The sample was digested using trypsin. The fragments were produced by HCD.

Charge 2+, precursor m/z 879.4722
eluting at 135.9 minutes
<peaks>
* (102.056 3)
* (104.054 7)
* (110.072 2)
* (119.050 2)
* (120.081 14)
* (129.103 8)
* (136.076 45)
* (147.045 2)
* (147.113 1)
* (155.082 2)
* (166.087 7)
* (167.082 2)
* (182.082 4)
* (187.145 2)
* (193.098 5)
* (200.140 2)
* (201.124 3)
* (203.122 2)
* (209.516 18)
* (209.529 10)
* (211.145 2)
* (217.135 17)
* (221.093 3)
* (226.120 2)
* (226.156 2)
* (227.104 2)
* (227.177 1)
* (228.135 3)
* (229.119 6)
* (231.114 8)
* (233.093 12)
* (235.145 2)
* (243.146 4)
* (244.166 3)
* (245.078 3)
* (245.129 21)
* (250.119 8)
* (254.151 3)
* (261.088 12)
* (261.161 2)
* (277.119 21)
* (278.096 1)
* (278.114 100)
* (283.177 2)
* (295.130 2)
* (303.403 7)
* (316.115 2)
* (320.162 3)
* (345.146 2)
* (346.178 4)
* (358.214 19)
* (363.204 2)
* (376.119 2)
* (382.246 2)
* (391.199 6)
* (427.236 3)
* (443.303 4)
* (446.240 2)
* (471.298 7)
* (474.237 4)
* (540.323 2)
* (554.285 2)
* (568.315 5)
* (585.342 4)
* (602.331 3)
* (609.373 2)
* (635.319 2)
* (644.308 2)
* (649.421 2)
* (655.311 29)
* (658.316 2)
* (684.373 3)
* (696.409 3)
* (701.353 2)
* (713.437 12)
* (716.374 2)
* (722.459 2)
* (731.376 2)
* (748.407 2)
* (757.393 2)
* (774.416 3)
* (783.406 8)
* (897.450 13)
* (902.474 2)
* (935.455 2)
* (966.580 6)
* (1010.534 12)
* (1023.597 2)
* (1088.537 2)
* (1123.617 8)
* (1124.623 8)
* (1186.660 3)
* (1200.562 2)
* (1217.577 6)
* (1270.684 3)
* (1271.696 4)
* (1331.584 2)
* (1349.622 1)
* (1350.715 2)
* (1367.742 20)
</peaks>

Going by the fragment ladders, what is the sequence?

Precursor m/z 879.4722, charge 2+, neutral mass 1756.930 Da.

Starting from water plus a proton (19.018), the y series reads from the C-terminus:
y1 182.082: +163.064 = Y
y2 345.146: +163.064 = Y
y 655.311: +310.165 = unidentified residues
y 783.406: +128.095 = K
y 897.450: +114.044 = N
y 1010.534: +113.084 = L/I
y 1123.617: +113.083 = L/I
y 1270.684: +147.067 = F
y 1367.742: +97.058 = P
End of the y ladder to MH+: 390.20 = unidentified residues

b ions read from the N-terminal end; the starting point is a proton (1.007):
b2 278.114: +277.107 = maybe N + Y; order not shown
b3 391.199: +113.085 = L/I
b5 635.319: +244.120 = maybe F + P, or L/I + M; order not shown
b6 748.407: +113.088 = L/I

Sequence with mass gaps: [277.107 Da]LPFLLNK[310.165 Da]YY. Any L could be I.

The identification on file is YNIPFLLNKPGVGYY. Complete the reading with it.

- YN: calculated 277.106, observed 277.107
- PGVG: calculated 310.164, observed 310.165
The whole peptide comes to 1756.919 Da, against 1756.930 measured.

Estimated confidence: almost certain
Explained peaks: y1+ (182.082) | y2+ (345.146) | y6+ (655.311) | y7+ (783.406) | y8+ (897.450) | y9+ (1010.534) | y10+ (1123.617) | y11+ (1270.684) | y12+ (1367.742) | y12++ (684.373) | b2+ (278.114) | b3+ (391.199) | b5+ (635.319) | b6+ (748.407) | y12-NH3+ (1350.715) | b2-NH3+ (261.088) | b6-NH3+ (731.376) | a2+ (250.119) | a3+ (363.204) | int PG (155.082) | int GY-CO (193.098) | int NI-CO (200.140) | int IP (211.145) | int PF-CO (217.135) | int GY (221.093) | int KP (226.156) | int LL (227.177) | int NI (228.135) | int NK (243.146) | int PF (245.129) | int PGV (254.151) | int FL (261.161) | int KPG (283.177) | int VGY (320.162) | int IPF (358.214) | int KPGV (382.246) | int IPFL (471.298) | int PGVGY (474.237) | int PFLLN (585.342) | int PFLLNK (713.437) | F immonium (120.081) | Y immonium (136.076) | y10+ isotope (1124.623) | y11+ isotope (1271.696)